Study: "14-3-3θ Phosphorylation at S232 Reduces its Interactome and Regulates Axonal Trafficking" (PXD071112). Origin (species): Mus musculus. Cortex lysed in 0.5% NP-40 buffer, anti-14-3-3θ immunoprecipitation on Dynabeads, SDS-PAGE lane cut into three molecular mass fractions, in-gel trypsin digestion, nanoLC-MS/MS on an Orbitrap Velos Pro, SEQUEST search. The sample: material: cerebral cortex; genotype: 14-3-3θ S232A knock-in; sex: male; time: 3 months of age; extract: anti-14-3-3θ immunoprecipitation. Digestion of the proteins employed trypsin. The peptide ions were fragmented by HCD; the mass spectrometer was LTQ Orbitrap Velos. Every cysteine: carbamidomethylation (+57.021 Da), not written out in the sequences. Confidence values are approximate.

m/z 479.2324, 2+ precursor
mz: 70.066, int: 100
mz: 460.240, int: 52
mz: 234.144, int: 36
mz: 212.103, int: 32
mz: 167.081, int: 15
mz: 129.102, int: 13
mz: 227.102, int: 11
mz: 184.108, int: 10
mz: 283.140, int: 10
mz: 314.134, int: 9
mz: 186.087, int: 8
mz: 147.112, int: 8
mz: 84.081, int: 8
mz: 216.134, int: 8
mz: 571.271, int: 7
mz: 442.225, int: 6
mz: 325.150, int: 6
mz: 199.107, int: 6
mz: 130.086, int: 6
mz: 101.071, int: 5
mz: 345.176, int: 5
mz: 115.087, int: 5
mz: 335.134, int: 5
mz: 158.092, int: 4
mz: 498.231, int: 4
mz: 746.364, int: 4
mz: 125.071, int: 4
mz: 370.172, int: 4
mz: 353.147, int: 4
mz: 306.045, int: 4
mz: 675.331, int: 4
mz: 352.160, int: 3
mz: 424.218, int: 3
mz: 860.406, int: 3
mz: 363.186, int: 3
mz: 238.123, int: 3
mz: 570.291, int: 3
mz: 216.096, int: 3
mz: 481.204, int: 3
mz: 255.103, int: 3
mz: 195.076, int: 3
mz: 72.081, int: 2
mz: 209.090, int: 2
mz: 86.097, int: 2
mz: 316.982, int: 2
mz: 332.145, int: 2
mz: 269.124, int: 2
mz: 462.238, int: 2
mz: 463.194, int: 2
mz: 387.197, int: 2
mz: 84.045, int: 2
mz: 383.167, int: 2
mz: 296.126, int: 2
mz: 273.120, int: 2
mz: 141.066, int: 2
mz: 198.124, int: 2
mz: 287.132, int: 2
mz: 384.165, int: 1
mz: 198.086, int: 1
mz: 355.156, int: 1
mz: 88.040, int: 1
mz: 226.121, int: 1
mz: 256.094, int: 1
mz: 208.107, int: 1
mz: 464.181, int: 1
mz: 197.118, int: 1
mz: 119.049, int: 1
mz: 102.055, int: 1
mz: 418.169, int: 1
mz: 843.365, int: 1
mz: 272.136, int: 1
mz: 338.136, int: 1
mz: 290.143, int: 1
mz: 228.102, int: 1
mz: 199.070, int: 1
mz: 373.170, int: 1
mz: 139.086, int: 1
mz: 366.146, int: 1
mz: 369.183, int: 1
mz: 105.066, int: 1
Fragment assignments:
imm. P: 70.066
imm. E-H2O: 84.045
imm. K-NH3: 84.081
imm. Q: 101.071
imm. E: 102.055
y1-H2O: 129.102
y1-NH3: 130.086
y1: 147.112
int(NA-CO): 158.092
a2: 184.108
int(NA): 186.087
b2-NH3: 195.076
int(SQ-H2O): 198.086
int(PE-CO): 199.107
int(PE-H2O): 209.090
b2: 212.103
int(SQ): 216.096
y2-H2O: 216.134
int(PE): 227.102
y2: 234.144
int(NAS): 273.120
b3: 283.140
int(PES-H2O): 296.126
int(PES): 314.134
y3-H2O: 345.176
b4-H2O: 352.160
b4-NH3: 353.147
y3: 363.186
b4: 370.172
y4-H2O: 442.225
y4: 460.240
b5-NH3: 481.204
b5: 498.231
y5-H2O: 570.291
y5-NH3: 571.271
y6: 675.331
y7: 746.364
y8: 860.406
Top hit: PNASQPESK
Posterior probability: 90%
Also possible: none found
Mods: none | Calculated mass: 956.4563 Da | Error: -6.3 ppm | Matched intensity: 81% | Bond coverage: 8 of 8 | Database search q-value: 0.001 | Source protein: 14-3-3 protein zeta/delta (Ywhaz, P63101) | Residues: 107-115 | Precursor neutral mass: 956.450 Da